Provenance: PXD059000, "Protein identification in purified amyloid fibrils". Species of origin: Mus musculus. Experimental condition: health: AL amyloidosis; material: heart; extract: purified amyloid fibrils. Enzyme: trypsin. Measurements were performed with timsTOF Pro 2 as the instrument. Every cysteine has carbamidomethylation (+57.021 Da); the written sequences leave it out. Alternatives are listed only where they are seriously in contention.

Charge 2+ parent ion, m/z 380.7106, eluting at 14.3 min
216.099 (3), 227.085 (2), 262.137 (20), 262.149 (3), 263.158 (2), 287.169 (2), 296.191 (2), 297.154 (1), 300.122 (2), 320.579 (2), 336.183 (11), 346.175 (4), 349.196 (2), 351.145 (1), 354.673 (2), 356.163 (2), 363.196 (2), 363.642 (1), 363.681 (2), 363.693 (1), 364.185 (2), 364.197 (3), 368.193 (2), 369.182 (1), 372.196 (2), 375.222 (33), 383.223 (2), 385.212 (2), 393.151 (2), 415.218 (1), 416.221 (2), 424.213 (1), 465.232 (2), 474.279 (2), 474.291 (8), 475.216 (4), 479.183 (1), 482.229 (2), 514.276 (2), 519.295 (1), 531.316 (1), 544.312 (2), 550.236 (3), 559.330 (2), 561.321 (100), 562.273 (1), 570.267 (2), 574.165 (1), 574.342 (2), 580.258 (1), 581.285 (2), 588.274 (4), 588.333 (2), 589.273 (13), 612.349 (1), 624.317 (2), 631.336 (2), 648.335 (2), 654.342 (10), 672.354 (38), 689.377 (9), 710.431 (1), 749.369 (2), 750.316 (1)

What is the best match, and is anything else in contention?
AQSVIDK (good)

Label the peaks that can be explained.
561.32,y5
672.35,y6-NH3
375.22,y3
262.14,y2
336.18,y6-H2O²⁺
689.38,y6
474.29,y4
368.19,b4-H2O
372.20,prec-NH3²⁺
415.22,int(SVID)